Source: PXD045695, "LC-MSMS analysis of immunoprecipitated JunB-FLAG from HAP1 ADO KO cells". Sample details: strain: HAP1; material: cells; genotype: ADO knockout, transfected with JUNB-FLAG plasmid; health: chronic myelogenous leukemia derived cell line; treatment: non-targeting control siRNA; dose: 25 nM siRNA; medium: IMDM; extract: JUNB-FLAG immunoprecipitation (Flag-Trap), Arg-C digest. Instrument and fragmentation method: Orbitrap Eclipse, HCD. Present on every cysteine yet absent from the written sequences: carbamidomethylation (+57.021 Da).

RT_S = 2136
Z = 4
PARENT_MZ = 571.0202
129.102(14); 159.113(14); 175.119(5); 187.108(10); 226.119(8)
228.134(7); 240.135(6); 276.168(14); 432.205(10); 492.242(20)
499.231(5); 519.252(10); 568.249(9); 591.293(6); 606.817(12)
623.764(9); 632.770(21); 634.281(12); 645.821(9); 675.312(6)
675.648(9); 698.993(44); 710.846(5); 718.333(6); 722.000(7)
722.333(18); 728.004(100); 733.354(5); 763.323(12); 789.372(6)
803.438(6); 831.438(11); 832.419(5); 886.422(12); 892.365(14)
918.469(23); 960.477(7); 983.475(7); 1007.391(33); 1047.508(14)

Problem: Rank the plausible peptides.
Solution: VSAIRFVEDEKDEEDNETR
Confidence in the match: 0.99
Runners-up: none

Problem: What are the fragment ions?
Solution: 175.119 is y1 | 276.168 is y2 | 519.252 is y4 | 634.281 is y5 | 763.323 is y6 | 892.365 is y7 | 1007.391 is y8 | 568.249 is y9^2+ | 632.770 is y10^2+ | 675.312 is y16^3+ | 698.993 is y17^3+ | 728.004 is y18^3+ | 187.108 is b2 | 623.764 is y10-H2O^2+ | 240.135 is b3-H2O | 159.113 is a2 | 675.648 is y16^3+ 13C
Probably mixed in: VQPQWSPPAGTQPCR, 3+, precursor 570.28. Ions: 228.134 is b2 | 432.205 is y3 | 718.333 is y6 | 789.372 is y7 | 886.422 is y8 | 983.475 is y9